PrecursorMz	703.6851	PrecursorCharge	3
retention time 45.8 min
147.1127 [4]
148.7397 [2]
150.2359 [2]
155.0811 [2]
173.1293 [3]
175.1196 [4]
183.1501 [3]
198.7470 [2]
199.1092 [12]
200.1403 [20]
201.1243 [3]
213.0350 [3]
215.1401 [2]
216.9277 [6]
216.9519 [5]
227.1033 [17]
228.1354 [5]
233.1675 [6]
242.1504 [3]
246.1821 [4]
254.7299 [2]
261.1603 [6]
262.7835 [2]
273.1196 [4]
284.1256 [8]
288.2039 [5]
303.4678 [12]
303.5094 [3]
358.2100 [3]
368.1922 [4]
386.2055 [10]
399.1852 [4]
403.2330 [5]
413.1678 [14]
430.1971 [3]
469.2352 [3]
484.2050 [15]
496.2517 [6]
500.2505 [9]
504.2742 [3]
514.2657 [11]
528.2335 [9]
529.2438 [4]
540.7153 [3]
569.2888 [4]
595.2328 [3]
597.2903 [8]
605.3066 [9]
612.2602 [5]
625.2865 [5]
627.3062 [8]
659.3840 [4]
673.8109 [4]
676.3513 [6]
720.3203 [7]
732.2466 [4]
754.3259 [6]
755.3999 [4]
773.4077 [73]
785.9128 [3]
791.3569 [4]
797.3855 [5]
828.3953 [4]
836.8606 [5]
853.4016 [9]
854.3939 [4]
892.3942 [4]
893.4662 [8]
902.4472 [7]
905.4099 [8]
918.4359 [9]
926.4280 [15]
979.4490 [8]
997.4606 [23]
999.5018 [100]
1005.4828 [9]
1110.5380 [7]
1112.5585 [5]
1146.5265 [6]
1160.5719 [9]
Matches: {"SAGGLQPGEEALPEPATEEVK": "almost certain, 99%"}
Molecular formula: C90H145N23O35
Mass error: +2.9 ppm
Intensity explained: 65%
Cleavages seen: 14 of 20
Protein: Ubiquitin carboxyl-terminal hydrolase (Usp5, Q9VZU7)
Residues: 606-626
Species: Drosophila melanogaster
Neutral mass: 2108.033 Da
Residues whose order the peaks leave open: S1-G4, P7-E9
Ion assignments: 147.1127 (y1); 155.0811 (internal PG); 199.1092 (internal PE-CO); 227.1033 (internal PE); 228.1354 (internal GGL); 242.1504 (internal LQ); 246.1821 (y2); 273.1196 (b4); 284.1256 (internal PGE); 358.2100 (a5); 368.1922 (b5-H2O); 386.2055 (b5); 399.1852 (internal EPAT); 413.1678 (internal PGEE); 484.2050 (internal PGEEA); 496.2517 (b6-H2O); 500.2505 (y9 2+); 504.2742 (y4); 514.2657 (b6); 528.2335 (internal PATEE); 597.2903 (internal PGEEAL); 605.3066 (y5); 625.2865 (internal PEPATE); 676.3513 (y6); 755.3999 (y7-H2O); 773.4077 (y7); 797.3855 (b9); 853.4016 (y16-H2O 2+); 902.4472 (y8); 926.4280 (b10); 979.4490 (b11-H2O); 997.4606 (b11); 999.5018 (y9); 1110.5380 (b12)

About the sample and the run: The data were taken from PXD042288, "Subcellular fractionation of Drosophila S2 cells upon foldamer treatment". The sample was prepared from Drosophila melanogaster. Sample conditions: material: cultured cells; medium: Schneider's Drosophila medium; time: 48 h. Peptides were generated by digestion with trypsin. Acquisition details: instrument Q Exactive HF, fragmentation HCD.